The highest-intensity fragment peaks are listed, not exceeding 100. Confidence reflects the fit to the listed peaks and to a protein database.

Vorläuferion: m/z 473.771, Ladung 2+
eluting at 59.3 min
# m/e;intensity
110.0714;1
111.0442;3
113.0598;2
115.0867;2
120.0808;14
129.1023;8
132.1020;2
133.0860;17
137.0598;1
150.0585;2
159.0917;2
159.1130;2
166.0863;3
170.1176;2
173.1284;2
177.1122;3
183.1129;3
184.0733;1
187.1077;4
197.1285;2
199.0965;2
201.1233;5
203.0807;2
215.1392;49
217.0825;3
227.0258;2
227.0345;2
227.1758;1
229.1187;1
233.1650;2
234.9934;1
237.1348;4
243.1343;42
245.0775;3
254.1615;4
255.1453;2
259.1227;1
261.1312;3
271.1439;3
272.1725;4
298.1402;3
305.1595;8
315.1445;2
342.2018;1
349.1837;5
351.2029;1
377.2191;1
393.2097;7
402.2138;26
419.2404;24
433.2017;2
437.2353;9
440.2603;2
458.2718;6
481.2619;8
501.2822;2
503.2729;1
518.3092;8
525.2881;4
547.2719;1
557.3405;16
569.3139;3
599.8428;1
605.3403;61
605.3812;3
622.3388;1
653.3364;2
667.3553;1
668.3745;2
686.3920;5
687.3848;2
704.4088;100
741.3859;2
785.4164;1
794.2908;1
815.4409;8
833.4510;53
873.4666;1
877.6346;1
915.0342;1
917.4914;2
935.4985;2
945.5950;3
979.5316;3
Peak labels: y1 = 166.09; y3 = 419.24; y4 = 518.31; y5 = 605.34; y6 = 704.41; y7 = 833.45; b2 = 243.13; b3 = 342.20; y2-NH3 = 305.16; y3-NH3 = 402.21; y4-NH3 = 501.28; y6-H2O = 686.39; y6-NH3 = 687.38; y7-H2O = 815.44; a2 = 215.14; internal VS-CO = 159.11; internal VS = 187.11; internal VP = 197.13; internal EV-CO = 201.12; internal EV = 229.12; internal PR = 254.16; internal SVPR = 440.26; immonium F = 120.08
Interpretation: IEVSVPRF
Probability: 99%
Modified residues: none | Formula: C44H71N11O12 | Share of listed intensity explained: 70% | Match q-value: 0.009 | Source protein: Far upstream element-binding protein 3 (FUBP3, Q96I24) | Position in protein: 256-263 | Observed mass: 945.527 Da | Order not shown by the fragments: P6-R7

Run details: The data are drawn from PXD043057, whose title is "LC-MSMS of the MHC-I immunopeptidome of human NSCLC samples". Biological source: Homo sapiens. Sample conditions: material: lung tumor tissue; clinical group: non-small cell lung carcinoma; extract: MHC class I immunoprecipitation (W6/32), eluted peptides. No protease step here; the peptides were measured undigested. The mass spectrometer was orbitrap.